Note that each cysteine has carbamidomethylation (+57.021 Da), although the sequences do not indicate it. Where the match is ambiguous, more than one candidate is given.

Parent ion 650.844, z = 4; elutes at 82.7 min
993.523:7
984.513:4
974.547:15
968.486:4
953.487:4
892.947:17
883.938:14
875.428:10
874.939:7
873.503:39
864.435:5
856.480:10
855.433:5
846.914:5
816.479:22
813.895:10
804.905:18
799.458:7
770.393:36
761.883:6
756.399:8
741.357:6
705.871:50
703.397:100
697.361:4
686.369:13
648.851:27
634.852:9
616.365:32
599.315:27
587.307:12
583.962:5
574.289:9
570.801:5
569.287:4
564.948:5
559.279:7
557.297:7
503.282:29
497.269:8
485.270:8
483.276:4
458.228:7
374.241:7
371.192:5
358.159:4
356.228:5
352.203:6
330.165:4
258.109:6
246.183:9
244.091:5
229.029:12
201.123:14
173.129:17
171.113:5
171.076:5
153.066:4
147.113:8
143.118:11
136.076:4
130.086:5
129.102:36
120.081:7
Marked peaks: y1 +K 147.113, y2 +V 246.183, y3 +Q 374.241, y4 +E 503.282, y5 +L 616.365, y6 +S 703.397, y6^2 352.203, y7 +L 816.479, y8 +G 873.503, y9 +T 974.547, b5 587.307, b6 +V 686.369, b7 +L 799.458, b8 +G 856.480, b9 +H 993.523, b9^2 497.269, b10^2 +F 570.801, b11^2 +G 599.315, b12^2 +V 648.851, b13^2 +N 705.871, b14^2 +E 770.393, b15^2 +S 813.895, b16^2 +T 864.435, b17^2 +G 892.947, y1-18 129.102, y1-17 130.086, y3-18 356.228, y4-18 485.270, b5-18 569.287, b13-17^2 697.361, b14-17^2 761.883, b15-18^2 804.905, b16-18^2 855.433, b17-18^2 883.938, internal LG-28 143.118, internal LG 171.113, internal TV-28 173.129, internal TV 201.123, internal NE 244.091, internal EQ 258.109, internal TVE 330.165, internal VEE 358.159, internal LEQ 371.192, imm F 120.081
Peptide call: KTVEEVLGHFGVNESTGLSLEQVK
Conf.: secure, 99%
Not ruled out: none found
Calculated monoisotopic mass: 2599.3493 Da; Cleavages seen: 19 of 23; Stretches of unproven order: K1-E5

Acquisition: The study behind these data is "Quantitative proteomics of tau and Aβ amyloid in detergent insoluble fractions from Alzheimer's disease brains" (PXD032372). The sample material stems from Homo sapiens. Conditions of this sample: material: frontal cortex; clinical group: Alzheimer's disease. Digestion of the proteins employed Lys-N. MS/MS on Orbitrap Eclipse, fragmentation by HCD.